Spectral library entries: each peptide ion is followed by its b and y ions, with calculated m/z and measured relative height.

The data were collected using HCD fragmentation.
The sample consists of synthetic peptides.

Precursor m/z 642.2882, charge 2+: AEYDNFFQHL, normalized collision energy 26
201.0870 789 b2
269.1608 350 y2
364.1503 80 b3
397.2194 150 y3
403.2032 10 y6++
479.1772 70 b4
542.2484 410 y8++
544.2878 559 y4
593.2202 50 b5
606.7697 20 y9++
691.3562 290 y5
740.2886 70 b6
805.3992 450 y6
887.3570 10 b7
920.4261 679 y7
1015.4156 10 b8
1083.4894 999 y8
1212.5320 20 y9

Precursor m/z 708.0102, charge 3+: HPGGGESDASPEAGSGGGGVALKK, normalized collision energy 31
147.1128 110 y1
235.1190 589 b2
268.1166 10 b6++
275.2078 130 y2
365.2345 30 y8++
369.1461 70 b8++
388.2918 80 y3
393.7452 90 y9++
404.6646 50 b9++
406.1833 20 b5
437.2613 140 y10++
448.1807 90 b10++
459.3289 120 y4
465.7720 140 y11++
496.7070 50 b11++
501.2906 250 y12++
535.2260 60 b6
558.3973 20 y5
561.2283 80 b12++
565.8118 30 y13++
596.7469 20 b13++
614.3383 859 y14++
615.4188 20 y6
625.2576 40 b14++
657.8542 90 y15++
672.4403 90 y7
693.3728 40 y16++
729.4617 170 y8
737.2849 220 b8
782.8166 20 b19++
786.4832 380 y9
794.4023 50 y18++
808.3220 360 b9
873.5153 290 y10
895.3541 999 b10
915.9451 20 y21++
930.5367 749 y11
944.4557 120 y22++
988.4589 10 b23++
992.9822 130 y23++
1001.5738 460 y12
1121.4495 100 b12
1130.6165 160 y13
1192.4866 40 b13
1227.6692 290 y14
1249.5079 20 b14
1314.7012 40 y15

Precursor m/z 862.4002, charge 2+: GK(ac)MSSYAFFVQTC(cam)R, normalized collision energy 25
175.1190 50 y1
228.1343 999 b2
335.1496 100 y2
359.1747 280 b3
436.1973 290 y3
446.2068 100 b4
533.2388 50 b5
564.2559 579 y4
663.3243 410 y5
696.3021 90 b6
748.8367 70 y12++
767.3392 110 b7
810.3927 689 y6
914.4077 100 b8
957.4611 819 y7
1028.4982 829 y8
1061.4761 70 b9
1160.5444 80 b10
1191.5615 490 y9
1278.5936 400 y10
1288.6030 30 b11
1365.6256 749 y11
1389.6508 20 b12
1496.6661 480 y12

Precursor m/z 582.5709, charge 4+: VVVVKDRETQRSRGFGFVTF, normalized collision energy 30
166.0863 276 y1
199.1441 126 b2
267.1339 115 y2
298.2125 11 b3
563.2936 23 y14+++
644.3342 34 y16+++
654.6938 115 b17+++
677.3571 161 y17+++
687.7166 264 b18+++
710.3799 999 y18+++
721.3992 287 b19+++
743.4026 264 y19+++

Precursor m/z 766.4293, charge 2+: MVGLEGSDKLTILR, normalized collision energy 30
175.1190 150 y1
231.1162 220 b2
288.1376 440 b3
288.2030 60 y2
401.2217 60 b4
401.2871 50 y3
501.8008 110 y9++
530.2643 50 b5
566.3220 190 y10++
615.4188 120 y5
622.8641 160 y11++
651.3748 999 y12++
700.9090 310 y13++
743.5138 220 y6
858.5407 80 y7
945.5728 140 y8
1002.5942 669 y9
1030.5238 20 b10
1131.6368 569 y10
1244.7208 80 y11
1301.7423 410 y12
1357.7396 20 b13

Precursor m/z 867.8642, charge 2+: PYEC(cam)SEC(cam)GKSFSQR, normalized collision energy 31
175.1190 290 y1
261.1234 709 b2
303.1775 32 y2
390.1660 612 b3
485.2322 64 y8++
537.2780 290 y4
550.1966 226 b4
593.2695 64 y10++
624.3100 806 y5
637.2286 64 b5
673.2848 612 y11++
737.8061 935 y12++
752.4050 226 y6
766.2712 129 b6
809.4265 580 y7
819.3378 999 y13++
969.4571 870 y8
1098.4996 451 y9
1111.4183 129 b9
1185.5317 838 y10
1198.4503 64 b10
1345.5624 870 y11
1474.6050 548 y12
1637.6682 129 y13

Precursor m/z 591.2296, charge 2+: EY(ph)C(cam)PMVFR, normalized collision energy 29
175.1190 80 y1
322.1874 350 y2
325.1782 50 y5++
373.0795 60 b2
405.1935 80 y6++
421.2558 220 y3
533.1102 30 b3
552.2963 90 y4
649.3490 999 y5
809.3797 240 y6
1052.4093 30 y7

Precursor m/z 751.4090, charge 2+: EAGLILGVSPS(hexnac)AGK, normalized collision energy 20
201.0870 20 b2
258.1085 50 b3
275.1714 20 y3
371.1925 380 b4
484.2766 679 b5
597.3607 689 b6
654.3821 150 b7
662.3356 280 y5
749.3676 599 y6
753.4505 410 b8
840.4825 210 b9
848.4360 180 y7
905.4575 999 y8
1018.5415 819 y9
1131.6256 280 y10
1301.7311 10 y12

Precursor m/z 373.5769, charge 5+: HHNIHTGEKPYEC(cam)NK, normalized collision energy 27
131.0815 30 y2++
138.0662 999 b2++
147.1128 363 y1
195.0876 121 b3++
211.0968 30 y3++
213.7752 303 b5+++
247.4577 91 b6+++
251.6297 15 b4++
261.1557 394 y2
266.4649 15 b7+++
275.1251 923 b2
309.4791 15 b8+++
320.1591 666 b5++
370.6830 136 b6++
384.5284 76 b10+++
389.1680 303 b3
399.1937 151 b7++
405.6762 333 y6++
409.1888 91 y10+++
421.1864 848 y3
438.8828 257 b11+++
454.8751 136 y11+++
463.7150 605 b8++
469.7237 227 y7++
481.8970 394 b12+++
502.2521 939 b4
527.7625 242 b9++
530.5840 30 y13+++
534.2449 91 y8++
535.2405 136 b13+++
550.2290 409 y4
562.7557 515 y9++
613.2795 227 y10++
639.3110 91 b5
657.8206 30 b11++
681.8090 91 y11++
713.2923 242 y5
722.3419 76 b12++
810.3451 833 y6
926.4227 76 b8
938.4400 30 y7